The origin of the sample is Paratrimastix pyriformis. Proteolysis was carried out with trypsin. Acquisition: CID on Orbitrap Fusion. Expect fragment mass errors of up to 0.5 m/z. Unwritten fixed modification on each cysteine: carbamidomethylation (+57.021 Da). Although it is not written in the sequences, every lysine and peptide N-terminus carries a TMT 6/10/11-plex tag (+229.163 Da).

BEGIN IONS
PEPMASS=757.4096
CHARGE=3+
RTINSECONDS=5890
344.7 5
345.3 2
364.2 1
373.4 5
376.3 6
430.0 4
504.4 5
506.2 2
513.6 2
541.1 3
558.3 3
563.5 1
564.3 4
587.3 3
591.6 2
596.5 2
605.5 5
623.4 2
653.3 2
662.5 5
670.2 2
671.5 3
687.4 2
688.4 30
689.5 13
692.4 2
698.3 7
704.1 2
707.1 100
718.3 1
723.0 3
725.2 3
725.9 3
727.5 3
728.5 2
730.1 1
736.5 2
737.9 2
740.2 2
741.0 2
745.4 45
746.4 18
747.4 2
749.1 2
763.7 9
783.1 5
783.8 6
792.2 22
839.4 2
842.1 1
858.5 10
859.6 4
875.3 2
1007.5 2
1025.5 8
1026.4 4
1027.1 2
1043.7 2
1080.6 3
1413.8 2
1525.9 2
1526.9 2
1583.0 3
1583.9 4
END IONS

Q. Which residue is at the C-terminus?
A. The residue is lysine (K).

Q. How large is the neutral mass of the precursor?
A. 2269.207 Da, where the mass equals 3 times (m/z − 1.00728).

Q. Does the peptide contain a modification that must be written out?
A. Yes, this peptide has oxidation on M5.

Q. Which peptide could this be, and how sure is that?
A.
  YIADM[Oxidation]SVTTNALGPSQK | 0.99

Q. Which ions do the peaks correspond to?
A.
  344.7 y4++
  373.4 y5++
  376.3 y1
  430.0 y6++
  504.4 y2
  506.2 b2
  623.4 y10++
  688.4 y4
  689.5 y4 isotope
  692.4 b4
  707.1 b11++
  727.5 y5-H2O
  745.4 y5
  746.4 y5 isotope
  763.7 b12++
  792.2 b13++
  839.4 b5
  858.5 y6
  859.6 y6 isotope
  1007.5 b7-H2O
  1025.5 b7
  1026.4 b7 isotope
  1043.7 y8
  1525.9 b12
  1526.9 b12 isotope

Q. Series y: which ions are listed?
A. y1, y2, y4, y5, y6, y8 and y10.

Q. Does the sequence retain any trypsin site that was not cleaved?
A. The peptide contains none.

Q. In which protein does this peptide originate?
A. Histidinol-phosphate aminotransferase (PAPYR_5272, A0ABQ8UK18), residues 24 to 40.

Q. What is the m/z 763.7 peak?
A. Assignment for m/z 763.7: b12++, i.e. the first 12 residues (YIADMSVTTNAL), charge 2+.